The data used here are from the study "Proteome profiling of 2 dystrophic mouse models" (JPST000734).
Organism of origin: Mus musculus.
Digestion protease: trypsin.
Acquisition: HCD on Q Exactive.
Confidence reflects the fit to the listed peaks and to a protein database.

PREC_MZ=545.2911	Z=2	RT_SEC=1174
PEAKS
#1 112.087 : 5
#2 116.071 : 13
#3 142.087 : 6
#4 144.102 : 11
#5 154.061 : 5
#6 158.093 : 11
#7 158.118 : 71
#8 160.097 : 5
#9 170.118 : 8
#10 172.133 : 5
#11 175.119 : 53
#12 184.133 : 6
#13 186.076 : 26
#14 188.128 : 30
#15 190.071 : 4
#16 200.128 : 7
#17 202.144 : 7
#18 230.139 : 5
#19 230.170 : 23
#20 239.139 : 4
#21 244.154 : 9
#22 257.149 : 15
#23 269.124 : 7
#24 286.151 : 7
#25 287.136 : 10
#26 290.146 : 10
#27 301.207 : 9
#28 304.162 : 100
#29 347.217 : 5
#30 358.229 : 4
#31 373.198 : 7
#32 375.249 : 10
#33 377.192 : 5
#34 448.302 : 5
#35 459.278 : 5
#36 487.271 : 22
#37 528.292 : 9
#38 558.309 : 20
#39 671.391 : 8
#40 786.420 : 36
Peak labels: 175.119 y1 | 304.162 y2 | 301.207 b1 | 358.229 b2 | 487.271 b3 | 558.309 b4 | 671.391 b5 | 786.420 b6 | 158.093 y1-NH3 | 286.151 y2-H2O | 287.136 y2-NH3 | 459.278 a3 | 112.087 immonium R-NH3 | 230.170 tag ion
Putative peptide: (+229.16)-AGEALN(+0.98)ER (almost certain)
Calculated mass: 1088.5665 Da
Mass error: +1.1 ppm
Matched intensity: 52%
Measured neutral mass: 1088.568 Da
Residues whose order the peaks leave open: none